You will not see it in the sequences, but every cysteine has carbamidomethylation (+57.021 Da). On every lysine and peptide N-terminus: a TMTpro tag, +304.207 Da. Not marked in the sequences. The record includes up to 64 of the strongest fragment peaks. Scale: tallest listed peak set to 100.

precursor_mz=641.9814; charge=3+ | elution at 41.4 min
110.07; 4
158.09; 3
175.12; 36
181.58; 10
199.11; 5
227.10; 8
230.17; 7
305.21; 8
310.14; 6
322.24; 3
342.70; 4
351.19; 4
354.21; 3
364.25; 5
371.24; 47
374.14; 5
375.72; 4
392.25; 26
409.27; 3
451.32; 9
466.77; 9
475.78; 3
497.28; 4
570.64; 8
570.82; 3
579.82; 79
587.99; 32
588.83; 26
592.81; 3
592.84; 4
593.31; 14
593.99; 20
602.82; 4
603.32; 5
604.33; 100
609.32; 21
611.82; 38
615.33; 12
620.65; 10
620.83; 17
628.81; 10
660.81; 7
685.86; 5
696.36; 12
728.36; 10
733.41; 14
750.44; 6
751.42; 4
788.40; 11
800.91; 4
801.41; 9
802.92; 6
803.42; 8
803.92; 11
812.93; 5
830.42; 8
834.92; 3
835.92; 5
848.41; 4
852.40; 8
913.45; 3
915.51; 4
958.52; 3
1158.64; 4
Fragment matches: 175.12 is y1 +R | 371.24 is y3 +PV | 848.41 is y7 | 660.81 is y11^2 | 392.25 is b1 +S | 604.33 is b3 +PD | 830.42 is b5 +PE | 158.09 is y1-17 | 354.21 is y3-17 | 497.28 is y5-98 | 750.44 is y7-98 | 375.72 is y7-98^2 | 611.82 is y11-98^2 | 628.81 is y11-64^2 | 913.45 is b6-64 | 728.36 is b11-98^2 | 364.25 is a1 | 609.32 is prec-98^3 | 620.65 is prec-64^3 | 199.11 is int PE-28 | 227.10 is int PE | 310.14 is int PDP | 374.14 is int PEM[+15.9949] | 305.21 is cleaved tag
Interpretation: SPDPEM[+15.9949]VPRGS[+79.9663]PVR
Match probability: 0.99
Also possible: none close
Molecular formula: C72[13C]7H132N21[15N]2O28PS; Precursor mass error: -1.2 ppm; Cleavages seen: 6 of 13; From protein: Protein transport protein Sec16A (Sec16a, E9QAT4); Residues whose order the peaks leave open: P2-D3, P4-E5, M6-V7, P8-S11, P12-V13

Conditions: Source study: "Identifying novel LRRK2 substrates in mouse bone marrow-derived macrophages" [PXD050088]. Sample origin: Mus musculus. Recorded for this sample: material: bone marrow-derived macrophages. Protein digestion was performed with trypsin. Fragment spectra were generated by HCD and measured on Orbitrap Eclipse.